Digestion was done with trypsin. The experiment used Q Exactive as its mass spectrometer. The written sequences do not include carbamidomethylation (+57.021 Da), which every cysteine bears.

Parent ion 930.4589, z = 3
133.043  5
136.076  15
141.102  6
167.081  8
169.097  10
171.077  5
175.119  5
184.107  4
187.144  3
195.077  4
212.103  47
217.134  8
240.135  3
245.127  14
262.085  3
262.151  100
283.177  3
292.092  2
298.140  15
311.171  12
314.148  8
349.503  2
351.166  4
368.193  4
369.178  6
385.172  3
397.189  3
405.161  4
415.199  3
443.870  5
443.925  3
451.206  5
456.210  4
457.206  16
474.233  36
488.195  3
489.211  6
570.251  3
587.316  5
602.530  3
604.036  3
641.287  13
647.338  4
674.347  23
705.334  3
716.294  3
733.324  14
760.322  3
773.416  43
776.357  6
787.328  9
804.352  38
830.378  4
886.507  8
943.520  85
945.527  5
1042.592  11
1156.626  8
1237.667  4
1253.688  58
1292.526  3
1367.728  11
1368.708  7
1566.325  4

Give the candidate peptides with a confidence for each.
1. APAESANYPFCTINPNVGIVSLPDSR | 0.99

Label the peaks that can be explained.
262.15 is y(2)+, 943.52 is y(9)+, 1253.69 is y(12)+, 212.10 is int. NP, 773.42 is y(7)+, 804.35 is b(8)+, 474.23 is y(4)+, 674.35 is y(6)+, 457.21 is y(4)-NH3+, 136.08 is Imm-Y, 298.14 is int. PAE, 245.13 is y(2)-NH3+, 641.29 is b(7)+, 311.17 is int. PNV, 1367.73 is y(13)+, 1042.59 is y(10)+, 169.10 is b(2)+, 787.33 is b(8)-NH3+, 1156.63 is y(11)+, 886.51 is y(8)+, 369.18 is b(4)+, 776.36 is a(8)+, 489.21 is int. CTIN, 141.10 is a(2)+, 587.32 is y(5)+, 133.04 is Imm-C(cam), 175.12 is y(1)+, 368.19 is int. PNVG, 351.17 is b(4)-H2O+, 456.21 is b(5)+, 184.11 is int. NP-CO, 405.16 is int. PFC, 385.17 is int. PAES, 1292.53 is b(12)-NH3+, 262.09 is int. CT, 240.14 is b(3)+, 570.25 is int. PAESAN